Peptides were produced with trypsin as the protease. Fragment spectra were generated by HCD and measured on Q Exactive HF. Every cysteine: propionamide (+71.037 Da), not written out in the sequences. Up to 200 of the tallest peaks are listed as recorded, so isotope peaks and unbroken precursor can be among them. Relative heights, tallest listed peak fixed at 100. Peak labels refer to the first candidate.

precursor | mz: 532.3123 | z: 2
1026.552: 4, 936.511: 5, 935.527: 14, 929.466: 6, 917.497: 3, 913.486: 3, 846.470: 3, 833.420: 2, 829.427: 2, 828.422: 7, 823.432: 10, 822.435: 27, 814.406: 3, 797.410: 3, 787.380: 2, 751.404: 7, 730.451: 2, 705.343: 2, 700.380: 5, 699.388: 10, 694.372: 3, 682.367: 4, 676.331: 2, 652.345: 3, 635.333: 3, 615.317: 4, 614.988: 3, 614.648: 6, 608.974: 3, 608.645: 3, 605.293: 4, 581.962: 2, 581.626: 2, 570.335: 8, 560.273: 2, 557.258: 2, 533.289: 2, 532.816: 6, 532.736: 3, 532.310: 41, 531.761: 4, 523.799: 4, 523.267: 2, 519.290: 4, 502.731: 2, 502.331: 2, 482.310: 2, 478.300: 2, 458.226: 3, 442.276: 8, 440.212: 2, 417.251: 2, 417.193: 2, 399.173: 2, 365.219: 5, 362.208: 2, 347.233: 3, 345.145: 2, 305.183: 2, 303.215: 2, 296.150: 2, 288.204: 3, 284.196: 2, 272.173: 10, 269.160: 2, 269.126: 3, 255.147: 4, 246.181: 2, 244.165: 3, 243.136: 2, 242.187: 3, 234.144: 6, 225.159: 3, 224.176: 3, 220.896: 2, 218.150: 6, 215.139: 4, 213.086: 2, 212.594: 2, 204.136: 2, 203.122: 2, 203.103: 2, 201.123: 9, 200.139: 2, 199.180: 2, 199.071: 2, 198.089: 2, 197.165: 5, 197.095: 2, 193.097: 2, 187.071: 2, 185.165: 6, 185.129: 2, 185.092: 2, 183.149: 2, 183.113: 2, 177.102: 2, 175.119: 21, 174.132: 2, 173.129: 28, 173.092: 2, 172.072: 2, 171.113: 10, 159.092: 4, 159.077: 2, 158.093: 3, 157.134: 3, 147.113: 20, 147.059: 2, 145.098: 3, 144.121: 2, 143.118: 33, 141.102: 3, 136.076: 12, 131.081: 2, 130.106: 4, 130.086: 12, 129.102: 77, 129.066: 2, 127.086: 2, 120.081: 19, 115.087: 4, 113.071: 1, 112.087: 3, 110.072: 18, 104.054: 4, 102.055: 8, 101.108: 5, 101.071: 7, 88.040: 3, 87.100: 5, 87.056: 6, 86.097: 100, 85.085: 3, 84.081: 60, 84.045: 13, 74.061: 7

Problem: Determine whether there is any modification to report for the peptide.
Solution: Negative.

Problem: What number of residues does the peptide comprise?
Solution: 10 amino acid residues.

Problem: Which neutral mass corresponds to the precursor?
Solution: First m/z − 1.00728, then × 2: 1062.610 Da.

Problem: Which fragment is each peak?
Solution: y1 +K at 147.113 | y2 +A at 218.150 | y3 +F at 365.219 | y4 +L at 478.300 | y6 +SE at 694.372 | y7 +G at 751.404 | y8 +A at 822.435 | y9 +L at 935.527 | b2 +KL at 242.187 | b8 at 846.470 | b9 +A at 917.497 | y1-H2O at 129.102 | y1-NH3 at 130.086 | y2-H2O at 200.139 | y2-NH3 at 201.123 | b2-H2O at 224.176 | b2-NH3 at 225.159 | b7-NH3 at 682.367 | a1 at 101.108 | p-NH3^2 at 523.799 | p^2 at 532.310 | E-H2O immonium at 84.045 | K-NH3 immonium at 84.081 | L/I immonium at 86.097 | E immonium at 102.055 | F immonium at 120.081 | K-NH3 immonium 13C at 85.085 | L/I immonium 13C at 87.100 | y1-H2O 13C at 130.106 | p^2 13C at 532.816 | y8 13C at 823.432

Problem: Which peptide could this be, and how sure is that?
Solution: {"KLAGSELFAK": 0.99}

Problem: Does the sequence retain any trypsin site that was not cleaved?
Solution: 1 in total, after K1.

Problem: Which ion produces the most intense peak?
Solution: Peak m/z 86.097 -> L/I immonium: the immonium ion of leucine or isoleucine.

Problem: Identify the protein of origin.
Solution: Zinc finger CCCH domain-containing protein 13 (ZC3H13, Q5T200), residues 1535 to 1544.